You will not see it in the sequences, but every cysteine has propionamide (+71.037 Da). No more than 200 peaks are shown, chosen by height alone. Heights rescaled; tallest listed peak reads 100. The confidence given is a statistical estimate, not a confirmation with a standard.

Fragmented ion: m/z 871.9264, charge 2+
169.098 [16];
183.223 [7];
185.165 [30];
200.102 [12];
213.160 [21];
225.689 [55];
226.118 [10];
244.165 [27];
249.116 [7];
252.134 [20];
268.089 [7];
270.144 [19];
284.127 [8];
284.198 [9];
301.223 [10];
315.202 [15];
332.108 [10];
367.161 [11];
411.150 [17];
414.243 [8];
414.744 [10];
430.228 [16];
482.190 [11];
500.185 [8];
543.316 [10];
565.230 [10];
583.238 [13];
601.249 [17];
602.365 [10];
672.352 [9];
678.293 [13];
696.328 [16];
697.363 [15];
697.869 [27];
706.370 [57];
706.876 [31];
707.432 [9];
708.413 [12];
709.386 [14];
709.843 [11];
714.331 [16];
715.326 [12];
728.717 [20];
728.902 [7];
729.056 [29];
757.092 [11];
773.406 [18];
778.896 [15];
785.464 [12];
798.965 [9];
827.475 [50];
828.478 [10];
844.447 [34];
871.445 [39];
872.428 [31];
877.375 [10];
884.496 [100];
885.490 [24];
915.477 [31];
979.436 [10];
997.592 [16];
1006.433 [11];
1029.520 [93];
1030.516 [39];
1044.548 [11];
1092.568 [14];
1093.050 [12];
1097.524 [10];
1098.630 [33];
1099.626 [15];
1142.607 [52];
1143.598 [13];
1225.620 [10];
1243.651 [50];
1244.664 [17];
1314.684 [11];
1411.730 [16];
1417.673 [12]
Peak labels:
  169.098 int(PA)
  244.165 y2
  252.134 int(PAT-H2O)
  270.144 int(PAT)
  315.202 y3
  332.108 b3
  411.150 b4-H2O
  430.228 y4
  482.190 b5-H2O
  543.316 y5
  583.238 b6-H2O
  601.249 b6
  672.352 y6
  696.328 b7-H2O
  697.363 y14-H2O^2
  697.869 y14-NH3^2
  706.370 y14^2
  706.876 y14^2 13C
  714.331 b7
  773.406 y7
  844.447 y8
  915.477 y9
  1029.520 y10
  1030.516 y10 13C
  1142.607 y11
  1225.620 y12-H2O
  1243.651 y12
  1244.664 y12 13C
  1314.684 y13
  1411.730 y14
Best candidate: ESDPATINAATEIDAPK (99%)
Elemental formula: C73H119N19O30; Error: +0.7 ppm; Backbone bonds with an ion: 13 of 16; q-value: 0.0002; Organism: Mus musculus; Residues whose order the peaks leave open: E1-D3, P16-K17

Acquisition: The sample originates from Mus musculus. Sample conditions: strain: C2C12A2 myoblast subclone; material: small extracellular vesicles (exosomes) from culture supernatant; extract: ultracentrifugation exosome pellet, SDS-PAGE in-gel trypsin digest. Proteins were proteolysed with trypsin. Fragmentation by HCD; spectra measured on Orbitrap Exploris 240.